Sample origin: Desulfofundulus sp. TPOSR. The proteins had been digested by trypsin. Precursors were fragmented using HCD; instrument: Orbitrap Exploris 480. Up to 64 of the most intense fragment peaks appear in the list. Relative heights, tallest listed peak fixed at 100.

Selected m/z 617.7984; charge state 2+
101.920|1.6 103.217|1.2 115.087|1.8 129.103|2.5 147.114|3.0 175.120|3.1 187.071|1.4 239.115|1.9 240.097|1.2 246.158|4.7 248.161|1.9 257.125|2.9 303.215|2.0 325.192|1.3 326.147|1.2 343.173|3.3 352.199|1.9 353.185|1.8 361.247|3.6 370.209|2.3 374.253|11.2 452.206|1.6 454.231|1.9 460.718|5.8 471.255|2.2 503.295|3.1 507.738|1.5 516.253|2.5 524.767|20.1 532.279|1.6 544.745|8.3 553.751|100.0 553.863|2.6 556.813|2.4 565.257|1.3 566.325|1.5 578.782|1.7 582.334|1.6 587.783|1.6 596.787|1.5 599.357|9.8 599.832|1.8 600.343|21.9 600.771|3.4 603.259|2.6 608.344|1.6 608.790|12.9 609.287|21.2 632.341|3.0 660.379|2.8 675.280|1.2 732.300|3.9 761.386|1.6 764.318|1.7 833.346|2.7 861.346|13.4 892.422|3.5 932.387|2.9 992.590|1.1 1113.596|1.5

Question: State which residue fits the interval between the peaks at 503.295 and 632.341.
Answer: Measured gap 129.046 versus residue mass 129.043: a match to glutamate (E).

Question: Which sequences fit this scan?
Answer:
#1 ADRMEEEARK (0.99)

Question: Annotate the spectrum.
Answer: 147.114 [y1] | 303.215 [y2] | 374.253 [y3] | 503.295 [y4] | 632.341 [y5] | 761.386 [y6] | 892.422 [y7] | 524.767 [y8^2+] | 187.071 [b2] | 343.173 [b3] | 603.259 [b5] | 732.300 [b6] | 861.346 [b7] | 932.387 [b8] | 544.745 [b9^2+] | 129.103 [y1-H2O] | 516.253 [y8-NH3^2+] | 326.147 [b3-NH3] | 833.346 [a7] | 608.790 [parent-H2O^2+] | 609.287 [parent-NH3^2+]

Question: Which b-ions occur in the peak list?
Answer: b2, b3, b5, b6, b7, b8 and b9.

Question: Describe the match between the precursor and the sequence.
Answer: The error is +4.1 ppm, given a calculated m/z of 617.7959.

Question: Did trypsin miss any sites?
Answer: 2 skipped, after R3 and R9.

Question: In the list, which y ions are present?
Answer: y1, y2, y3, y4, y5, y6, y7 and y8.